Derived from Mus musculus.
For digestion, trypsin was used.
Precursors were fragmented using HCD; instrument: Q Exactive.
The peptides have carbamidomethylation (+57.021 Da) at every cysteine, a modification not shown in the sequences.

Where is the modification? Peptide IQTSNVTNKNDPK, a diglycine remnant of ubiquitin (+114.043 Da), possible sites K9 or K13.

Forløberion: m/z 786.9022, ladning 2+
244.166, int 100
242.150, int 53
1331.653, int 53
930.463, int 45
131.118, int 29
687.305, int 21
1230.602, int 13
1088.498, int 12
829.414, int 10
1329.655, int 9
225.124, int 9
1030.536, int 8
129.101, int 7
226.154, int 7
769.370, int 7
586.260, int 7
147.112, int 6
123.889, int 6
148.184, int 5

Answer: K9 (IQTSNVTNK[GG]NDPK). K9 accounts for y1 at 147.112 and y2 at 244.166, which K13 cannot do.

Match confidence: 99%
Peak labels: 129.101 y1-H2O | 147.112 y1 | 225.124 b2-NH3 | 226.154 y2-H2O | 242.150 b2 | 244.166 y2 | 586.260 NK[GG]ND internal | 829.414 y6 | 930.463 y7 | 1230.602 y10 | 1331.653 y11